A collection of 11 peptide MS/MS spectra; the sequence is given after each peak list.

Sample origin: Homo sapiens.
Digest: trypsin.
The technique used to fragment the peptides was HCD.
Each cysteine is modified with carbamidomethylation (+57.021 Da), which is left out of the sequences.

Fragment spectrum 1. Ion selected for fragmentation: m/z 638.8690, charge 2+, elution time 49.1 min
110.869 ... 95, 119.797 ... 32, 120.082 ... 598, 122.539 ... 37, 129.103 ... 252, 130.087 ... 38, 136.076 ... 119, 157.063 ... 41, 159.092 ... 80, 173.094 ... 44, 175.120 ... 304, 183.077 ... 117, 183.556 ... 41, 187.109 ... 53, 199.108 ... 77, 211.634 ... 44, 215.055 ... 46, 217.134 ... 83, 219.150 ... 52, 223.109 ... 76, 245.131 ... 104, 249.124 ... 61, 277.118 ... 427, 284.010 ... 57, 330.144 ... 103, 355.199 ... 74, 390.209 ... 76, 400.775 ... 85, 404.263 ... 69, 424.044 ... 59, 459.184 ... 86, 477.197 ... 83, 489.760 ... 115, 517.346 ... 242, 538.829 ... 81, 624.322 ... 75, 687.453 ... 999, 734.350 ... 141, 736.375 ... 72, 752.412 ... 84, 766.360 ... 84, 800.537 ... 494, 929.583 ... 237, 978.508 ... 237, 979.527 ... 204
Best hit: EAFEIGLLTKR
Assignment confidence: near certain, 99%
Also possible: none
Modifications: none | Precursor error: +3.7 ppm | Protein: Alpha-protein kinase 1 (ALPK1, Q96QP1)
Peaks accounted for: 175.120 = y1, 404.263 = y3, 517.346 = y4, 687.453 = y6, 800.537 = y7, 400.775 = y7++, 929.583 = y8, 538.829 = y9++, 477.197 = b4, 183.077 = b2-H2O, 330.144 = b3-H2O, 459.184 = b4-H2O, 173.094 = a2, 249.124 = FE-CO internal, 277.118 = FE internal, 120.082 = immonium F

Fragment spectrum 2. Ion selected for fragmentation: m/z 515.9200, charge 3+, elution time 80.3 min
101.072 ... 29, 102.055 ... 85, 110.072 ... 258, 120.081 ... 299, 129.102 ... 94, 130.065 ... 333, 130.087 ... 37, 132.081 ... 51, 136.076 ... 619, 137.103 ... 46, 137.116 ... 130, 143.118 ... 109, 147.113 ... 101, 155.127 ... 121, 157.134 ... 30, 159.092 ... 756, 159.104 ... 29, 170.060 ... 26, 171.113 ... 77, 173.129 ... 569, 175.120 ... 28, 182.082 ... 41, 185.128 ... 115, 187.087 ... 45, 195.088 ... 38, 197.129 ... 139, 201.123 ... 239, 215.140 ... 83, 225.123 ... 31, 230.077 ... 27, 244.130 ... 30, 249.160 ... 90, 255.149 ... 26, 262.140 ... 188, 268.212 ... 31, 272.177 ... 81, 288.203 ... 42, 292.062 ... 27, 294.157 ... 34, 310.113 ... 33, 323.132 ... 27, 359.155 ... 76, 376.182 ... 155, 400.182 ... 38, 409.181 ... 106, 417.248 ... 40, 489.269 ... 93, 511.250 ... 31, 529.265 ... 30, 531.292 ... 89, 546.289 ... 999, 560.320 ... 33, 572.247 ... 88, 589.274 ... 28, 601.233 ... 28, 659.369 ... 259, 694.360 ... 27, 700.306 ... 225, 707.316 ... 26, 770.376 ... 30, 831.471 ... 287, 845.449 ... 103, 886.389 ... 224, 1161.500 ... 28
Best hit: VGHDYQWIGLNDK as its M+1 isotope
Assignment confidence: very likely, 90%
Also possible: none
Modifications: none | Protein: Versican core protein (VCAN, P13611)
Peaks accounted for: 147.113 = y1, 262.140 = y2, 376.182 = y3, 489.269 = y4, 546.289 = y5, 659.369 = y6, 845.449 = y7, 294.157 = b3, 409.181 = b4, 572.247 = b5, 700.306 = b6, 886.389 = b7, 130.087 = y1-NH3, 244.130 = y2-H2O, 359.155 = y3-NH3, 529.265 = y5-NH3, 129.102 = a2, 143.118 = IG-CO internal, 171.113 = IG internal, 195.088 = GH internal, 230.077 = ND internal, 310.113 = GHD internal, 400.182 = GLND internal, 101.072 = immonium Q, 110.072 = immonium H, 136.076 = immonium Y, 159.092 = immonium W

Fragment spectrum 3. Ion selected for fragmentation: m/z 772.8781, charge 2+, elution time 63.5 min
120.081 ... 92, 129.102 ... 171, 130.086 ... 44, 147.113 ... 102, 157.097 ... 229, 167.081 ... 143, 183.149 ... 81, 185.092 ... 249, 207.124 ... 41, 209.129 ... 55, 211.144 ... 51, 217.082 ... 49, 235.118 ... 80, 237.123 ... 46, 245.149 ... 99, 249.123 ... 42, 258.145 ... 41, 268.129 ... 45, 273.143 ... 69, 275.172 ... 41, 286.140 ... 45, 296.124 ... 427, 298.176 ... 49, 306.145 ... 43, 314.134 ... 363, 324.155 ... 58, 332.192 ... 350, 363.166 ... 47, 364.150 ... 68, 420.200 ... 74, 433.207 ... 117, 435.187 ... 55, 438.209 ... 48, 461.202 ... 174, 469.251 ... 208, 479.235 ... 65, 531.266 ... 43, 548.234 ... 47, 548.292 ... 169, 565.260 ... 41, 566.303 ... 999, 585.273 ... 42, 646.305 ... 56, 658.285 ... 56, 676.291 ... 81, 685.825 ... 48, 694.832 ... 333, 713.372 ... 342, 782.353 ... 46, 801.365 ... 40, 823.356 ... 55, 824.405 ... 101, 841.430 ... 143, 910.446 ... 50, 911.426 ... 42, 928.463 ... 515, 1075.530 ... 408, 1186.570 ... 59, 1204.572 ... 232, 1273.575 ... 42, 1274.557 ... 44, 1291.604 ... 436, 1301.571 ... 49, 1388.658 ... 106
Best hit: (+43.01)-LPSEFSQFPHGQK
Assignment confidence: near certain, 99%
Also possible: none
Modifications: carbamylation on the N-terminus | Precursor error: -0.2 ppm | Protein: Semenogelin-1 (SEMG1, P04279)
Peaks accounted for: 147.113 = y1, 275.172 = y2, 332.192 = y3, 469.251 = y4, 566.303 = y5, 713.372 = y6, 841.430 = y7, 928.463 = y8, 1075.530 = y9, 1204.572 = y10, 1291.604 = y11, 646.305 = y11++, 1388.658 = y12, 694.832 = y12++, 157.097 = b1, 130.086 = y1-NH3, 258.145 = y2-NH3, 824.405 = y7-NH3, 910.446 = y8-H2O, 1186.570 = y10-H2O, 685.825 = y12-H2O++, 129.102 = a1, 167.081 = PS-H2O internal, 185.092 = PS internal, 207.124 = PH-CO internal, 217.082 = SE internal, 235.118 = PH internal, 296.124 = PSE-H2O internal, 314.134 = PSE internal, 363.166 = FSQ internal, 364.150 = SEF internal, 420.200 = PHGQ internal, 461.202 = PSEF internal, 548.234 = PSEFS internal, 676.291 = PSEFSQ internal, 120.081 = immonium F

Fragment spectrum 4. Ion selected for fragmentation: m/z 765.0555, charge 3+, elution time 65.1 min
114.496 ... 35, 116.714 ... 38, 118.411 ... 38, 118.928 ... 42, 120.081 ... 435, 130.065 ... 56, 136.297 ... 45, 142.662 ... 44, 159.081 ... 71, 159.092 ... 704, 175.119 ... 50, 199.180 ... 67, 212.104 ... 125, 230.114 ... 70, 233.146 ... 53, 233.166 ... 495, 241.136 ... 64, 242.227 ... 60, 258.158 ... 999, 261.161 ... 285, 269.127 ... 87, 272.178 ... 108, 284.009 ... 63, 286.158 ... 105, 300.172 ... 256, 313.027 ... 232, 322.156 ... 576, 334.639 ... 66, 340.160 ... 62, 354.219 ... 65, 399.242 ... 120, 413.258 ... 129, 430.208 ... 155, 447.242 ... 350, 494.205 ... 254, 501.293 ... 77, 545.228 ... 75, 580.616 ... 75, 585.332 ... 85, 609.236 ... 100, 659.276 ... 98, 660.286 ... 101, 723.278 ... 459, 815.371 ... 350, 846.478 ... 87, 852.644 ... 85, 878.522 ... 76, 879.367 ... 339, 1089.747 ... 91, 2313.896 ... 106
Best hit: LFWVWLLVAGTQGVNDGDM(+15.99)R
Assignment confidence: very likely, 90%
Also possible: none
Modifications: oxidation on M19 | Precursor error: +3.7 ppm | Protein: Galectin-3-binding protein (LGALS3BP, Q08380)
Peaks accounted for: 175.119 = y1, 322.156 = y2, 494.205 = y4, 609.236 = y5, 723.278 = y6, 879.367 = y8, 261.161 = b2, 447.242 = b3, 258.158 = y2-CH4SO, 430.208 = y4-CH4SO, 659.276 = y6-CH4SO, 815.371 = y8-CH4SO, 233.166 = a2, 212.104 = TQ-H2O internal, 230.114 = TQ internal, 272.178 = WL-CO internal, 286.158 = WV internal, 300.172 = WL internal, 399.242 = VWL internal, 413.258 = WLL internal, 120.081 = immonium F, 159.092 = immonium W

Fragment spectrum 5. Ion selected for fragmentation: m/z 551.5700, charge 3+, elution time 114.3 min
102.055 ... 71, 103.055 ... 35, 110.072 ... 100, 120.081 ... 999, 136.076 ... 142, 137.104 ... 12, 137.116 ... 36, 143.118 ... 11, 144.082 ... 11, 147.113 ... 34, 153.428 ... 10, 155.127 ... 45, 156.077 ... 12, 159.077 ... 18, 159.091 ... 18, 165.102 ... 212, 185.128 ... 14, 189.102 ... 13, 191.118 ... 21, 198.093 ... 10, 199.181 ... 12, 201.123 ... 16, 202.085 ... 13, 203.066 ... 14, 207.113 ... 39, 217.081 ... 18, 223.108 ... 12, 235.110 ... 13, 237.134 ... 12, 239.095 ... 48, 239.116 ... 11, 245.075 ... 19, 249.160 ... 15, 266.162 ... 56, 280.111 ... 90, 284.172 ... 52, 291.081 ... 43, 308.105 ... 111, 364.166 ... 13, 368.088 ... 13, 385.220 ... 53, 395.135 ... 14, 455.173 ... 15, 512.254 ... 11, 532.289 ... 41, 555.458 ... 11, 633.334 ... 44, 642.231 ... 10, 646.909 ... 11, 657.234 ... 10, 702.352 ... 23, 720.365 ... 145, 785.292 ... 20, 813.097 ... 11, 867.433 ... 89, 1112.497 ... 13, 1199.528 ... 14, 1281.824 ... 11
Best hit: FCFSN(+0.98)EFSTFTHK
Assignment confidence: very likely, 95%
Also possible: none
Modifications: deamidation on N5 | Precursor error: -5.8 ppm | Protein: Transmembrane emp24 domain-containing protein 7 (TMED7, Q9Y3B3)
Peaks accounted for: 147.113 = y1, 284.172 = y2, 385.220 = y3, 532.289 = y4, 633.334 = y5, 720.365 = y6, 867.433 = y7, 308.105 = b2, 455.173 = b3, 657.234 = b5, 266.162 = y2-H2O, 702.352 = y6-H2O, 280.111 = a2, 203.066 = SN(+0.98) internal, 217.081 = N(+0.98)E-CO internal, 239.116 = TH internal, 245.075 = N(+0.98)E internal, 395.135 = CFS internal, 102.055 = immonium E, 110.072 = immonium H, 120.081 = immonium F

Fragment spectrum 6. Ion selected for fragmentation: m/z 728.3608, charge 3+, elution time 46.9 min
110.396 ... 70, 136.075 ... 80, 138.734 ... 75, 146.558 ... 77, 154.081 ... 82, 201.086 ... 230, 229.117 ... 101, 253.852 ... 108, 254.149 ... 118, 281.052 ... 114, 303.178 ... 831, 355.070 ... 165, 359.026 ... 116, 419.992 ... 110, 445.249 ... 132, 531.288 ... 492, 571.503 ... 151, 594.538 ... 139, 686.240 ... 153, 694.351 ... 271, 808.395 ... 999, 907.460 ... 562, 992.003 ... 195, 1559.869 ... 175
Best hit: EAVEFRQETSVVNYIDQR
Assignment confidence: very likely, 90%
Also possible: none
Modifications: none | Precursor error: -2.2 ppm | Protein: Proton-activated chloride channel (PACC1, Q9H813)
Peaks accounted for: 303.178 = y2, 531.288 = y4, 694.351 = y5, 808.395 = y6, 907.460 = y7, 992.003 = y16++, 201.086 = b2, 229.117 = VE internal, 136.075 = immonium Y

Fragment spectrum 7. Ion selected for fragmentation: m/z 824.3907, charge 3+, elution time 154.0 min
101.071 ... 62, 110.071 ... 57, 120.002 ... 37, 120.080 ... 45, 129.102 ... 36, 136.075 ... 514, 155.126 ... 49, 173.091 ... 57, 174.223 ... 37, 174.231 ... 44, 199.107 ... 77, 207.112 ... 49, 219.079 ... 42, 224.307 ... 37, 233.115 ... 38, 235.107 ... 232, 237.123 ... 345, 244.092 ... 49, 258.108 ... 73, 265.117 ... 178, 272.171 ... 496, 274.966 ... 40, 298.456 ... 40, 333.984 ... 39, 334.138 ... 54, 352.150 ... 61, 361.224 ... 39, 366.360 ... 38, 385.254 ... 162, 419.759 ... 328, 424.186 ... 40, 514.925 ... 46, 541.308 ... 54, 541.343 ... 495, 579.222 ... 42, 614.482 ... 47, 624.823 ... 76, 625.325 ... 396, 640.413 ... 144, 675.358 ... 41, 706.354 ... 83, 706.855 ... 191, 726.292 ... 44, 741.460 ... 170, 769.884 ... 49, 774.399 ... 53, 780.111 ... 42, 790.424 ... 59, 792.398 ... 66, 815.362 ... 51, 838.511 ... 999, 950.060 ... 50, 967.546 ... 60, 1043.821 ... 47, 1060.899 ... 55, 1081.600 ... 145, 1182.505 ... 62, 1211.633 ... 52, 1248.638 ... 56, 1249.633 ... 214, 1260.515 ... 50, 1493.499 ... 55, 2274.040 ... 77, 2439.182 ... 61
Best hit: TYSMGGAYTAEQENEPTVGVIPR as its M+1 isotope
Assignment confidence: very likely, 90%
Also possible: none
Modifications: none | Protein: Chromosome-associated kinesin KIF4A (KIF4A, O95239)
Peaks accounted for: 272.171 = y2, 385.254 = y3, 541.343 = y5, 640.413 = y6, 741.460 = y7, 838.511 = y8, 419.759 = y8++, 967.546 = y9, 1081.600 = y10, 541.308 = y10++, 769.884 = y14++, 265.117 = b2, 352.150 = b3, 1260.515 = b12, 334.138 = b3-H2O, 579.222 = b6-H2O, 237.123 = a2, 173.091 = TA internal, 199.107 = PT internal, 207.112 = AY-CO internal, 219.079 = SM internal, 235.107 = AY internal, 244.092 = EN internal, 258.108 = EQ internal, 101.071 = immonium Q, 136.075 = immonium Y

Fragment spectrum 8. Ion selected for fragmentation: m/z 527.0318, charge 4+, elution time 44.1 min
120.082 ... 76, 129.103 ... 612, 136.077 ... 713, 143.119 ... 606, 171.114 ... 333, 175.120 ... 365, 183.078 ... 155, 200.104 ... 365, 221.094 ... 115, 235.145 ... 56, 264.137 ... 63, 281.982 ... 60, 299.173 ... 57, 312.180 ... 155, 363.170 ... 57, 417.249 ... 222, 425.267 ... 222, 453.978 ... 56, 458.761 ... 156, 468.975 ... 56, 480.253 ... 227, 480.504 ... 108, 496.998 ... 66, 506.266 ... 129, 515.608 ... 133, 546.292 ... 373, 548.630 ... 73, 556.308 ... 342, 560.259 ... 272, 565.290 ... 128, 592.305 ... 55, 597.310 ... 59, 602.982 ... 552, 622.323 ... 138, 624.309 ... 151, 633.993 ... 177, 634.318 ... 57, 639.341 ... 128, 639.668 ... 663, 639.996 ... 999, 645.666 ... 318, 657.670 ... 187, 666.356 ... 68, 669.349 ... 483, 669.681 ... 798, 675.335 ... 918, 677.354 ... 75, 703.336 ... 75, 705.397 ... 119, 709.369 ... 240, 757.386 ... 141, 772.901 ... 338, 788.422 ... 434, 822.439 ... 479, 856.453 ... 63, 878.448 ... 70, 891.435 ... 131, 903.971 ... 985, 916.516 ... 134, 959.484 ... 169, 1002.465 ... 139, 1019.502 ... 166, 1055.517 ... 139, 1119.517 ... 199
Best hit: VAQYVVREEDKIEEIER
Assignment confidence: near certain, 99%
Also possible: none
Modifications: none | Precursor error: +8.6 ppm | Protein: Chromodomain-helicase-DNA-binding protein 3 (CHD3, Q12873)
Peaks accounted for: 175.120 = y1, 417.249 = y3, 546.292 = y4, 675.335 = y5, 788.422 = y6, 916.516 = y7, 458.761 = y7++, 772.901 = y12++, 515.608 = y12+++, 822.439 = y13++, 548.630 = y13+++, 903.971 = y14++, 602.982 = y14+++, 645.666 = y15+++, 669.349 = y16+++, 171.114 = b2, 299.173 = b3, 959.484 = y15-NH3++, 143.119 = a2, 200.104 = AQ internal, 363.170 = AQY internal, 136.077 = immonium Y, 669.681 = y16+++ isotope

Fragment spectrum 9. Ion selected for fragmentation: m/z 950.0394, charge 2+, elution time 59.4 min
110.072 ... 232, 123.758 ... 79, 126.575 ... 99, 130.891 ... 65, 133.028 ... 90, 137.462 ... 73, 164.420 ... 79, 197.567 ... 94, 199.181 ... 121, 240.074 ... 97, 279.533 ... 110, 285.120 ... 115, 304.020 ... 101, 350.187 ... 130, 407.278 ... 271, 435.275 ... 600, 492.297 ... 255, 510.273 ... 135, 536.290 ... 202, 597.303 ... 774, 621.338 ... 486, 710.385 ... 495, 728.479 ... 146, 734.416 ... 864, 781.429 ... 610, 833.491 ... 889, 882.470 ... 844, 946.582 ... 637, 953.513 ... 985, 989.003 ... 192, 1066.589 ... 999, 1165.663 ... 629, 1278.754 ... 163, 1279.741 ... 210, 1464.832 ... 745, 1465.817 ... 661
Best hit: ILAHGELVLATAISSFTR
Assignment confidence: near certain, 99%
Also possible: none
Modifications: none | Precursor error: +0.9 ppm | Protein: Transducin-like enhancer protein 6 (TLE6, Q9H808)
Peaks accounted for: 510.273 = y4, 597.303 = y5, 710.385 = y6, 781.429 = y7, 882.470 = y8, 953.513 = y9, 1066.589 = y10, 1165.663 = y11, 1278.754 = y12, 1464.832 = y14, 435.275 = b4, 492.297 = b5, 621.338 = b6, 734.416 = b7, 833.491 = b8, 946.582 = b9, 199.181 = a2, 407.278 = a4, 110.072 = immonium H

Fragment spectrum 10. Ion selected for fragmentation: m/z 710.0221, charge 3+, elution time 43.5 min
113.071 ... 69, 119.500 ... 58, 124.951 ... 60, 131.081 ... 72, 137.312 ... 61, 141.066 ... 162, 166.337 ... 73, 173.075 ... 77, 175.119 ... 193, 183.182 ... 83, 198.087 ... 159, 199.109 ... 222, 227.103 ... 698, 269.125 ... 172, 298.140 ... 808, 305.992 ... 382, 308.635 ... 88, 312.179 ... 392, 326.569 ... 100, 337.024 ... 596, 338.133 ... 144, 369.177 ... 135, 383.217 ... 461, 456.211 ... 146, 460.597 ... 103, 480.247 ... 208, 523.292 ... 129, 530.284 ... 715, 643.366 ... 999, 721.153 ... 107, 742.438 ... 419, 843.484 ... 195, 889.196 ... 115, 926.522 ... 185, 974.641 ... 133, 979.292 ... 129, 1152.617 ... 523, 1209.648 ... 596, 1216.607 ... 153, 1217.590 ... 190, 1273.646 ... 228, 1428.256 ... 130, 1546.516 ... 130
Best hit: ASQPEAASLGPEM(+15.99)TVLFAHR
Assignment confidence: very likely, 90%
Also possible: none
Modifications: oxidation on M13 | Precursor error: +1.2 ppm | Protein: E3 ubiquitin-protein ligase SH3RF2 (SH3RF2, Q8TEC5)
Peaks accounted for: 175.119 = y1, 312.179 = y2, 383.217 = y3, 530.284 = y4, 643.366 = y5, 742.438 = y6, 843.484 = y7, 1216.607 = y10, 1273.646 = y11, 926.522 = y8-CH4SO, 1152.617 = y10-CH4SO, 1209.648 = y11-CH4SO, 141.066 = b2-H2O, 269.125 = b3-H2O, 131.081 = a2, 298.140 = PEA internal, 369.177 = PEAA internal, 456.211 = PEAAS internal

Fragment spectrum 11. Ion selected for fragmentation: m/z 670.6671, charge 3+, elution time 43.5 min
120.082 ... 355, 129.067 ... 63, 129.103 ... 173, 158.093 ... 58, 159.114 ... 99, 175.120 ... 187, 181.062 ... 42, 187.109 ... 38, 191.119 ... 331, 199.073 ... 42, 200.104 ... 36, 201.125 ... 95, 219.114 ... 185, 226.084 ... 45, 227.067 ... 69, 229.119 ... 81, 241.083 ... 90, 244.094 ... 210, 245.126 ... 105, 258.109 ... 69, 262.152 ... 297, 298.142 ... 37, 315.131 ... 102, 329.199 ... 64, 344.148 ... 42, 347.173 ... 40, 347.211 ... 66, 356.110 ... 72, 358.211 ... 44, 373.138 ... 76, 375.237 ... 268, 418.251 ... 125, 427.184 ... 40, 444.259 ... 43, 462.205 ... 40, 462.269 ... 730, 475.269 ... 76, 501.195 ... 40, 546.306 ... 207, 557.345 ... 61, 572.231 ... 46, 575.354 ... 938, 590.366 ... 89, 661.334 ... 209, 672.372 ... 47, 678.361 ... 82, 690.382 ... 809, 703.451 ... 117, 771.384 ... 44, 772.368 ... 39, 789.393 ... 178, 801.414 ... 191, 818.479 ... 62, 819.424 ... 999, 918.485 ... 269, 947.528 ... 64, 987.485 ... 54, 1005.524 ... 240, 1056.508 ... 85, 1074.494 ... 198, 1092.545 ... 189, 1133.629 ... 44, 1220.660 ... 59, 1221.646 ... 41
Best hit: KAFAGADQESSVEDLSLSR
Assignment confidence: near certain, 99%
Also possible: none
Modifications: none | Precursor error: +4.6 ppm | Protein: Serine/threonine-protein kinase ULK4 (ULK4, Q96C45)
Peaks accounted for: 175.120 = y1, 262.152 = y2, 375.237 = y3, 462.269 = y4, 575.354 = y5, 690.382 = y6, 819.424 = y7, 918.485 = y8, 1005.524 = y9, 347.211 = b3, 418.251 = b4, 475.269 = b5, 546.306 = b6, 661.334 = b7, 789.393 = b8, 158.093 = y1-NH3, 245.126 = y2-NH3, 358.211 = y3-NH3, 444.259 = y4-H2O, 557.345 = y5-H2O, 672.372 = y6-H2O, 801.414 = y7-H2O, 329.199 = b3-H2O, 771.384 = b8-H2O, 772.368 = b8-NH3, 1074.494 = b11-H2O, 129.067 = AG internal, 159.114 = SV-CO internal, 187.109 = SV internal, 191.119 = AF-CO internal, 200.104 = AGA internal, 201.125 = LS internal, 219.114 = AF internal, 229.119 = VE internal, 244.094 = DQ internal, 258.109 = QE internal, 315.131 = ADQ internal, 344.148 = VED internal, 347.173 = AFAG internal, 373.138 = DQE internal, 120.082 = immonium F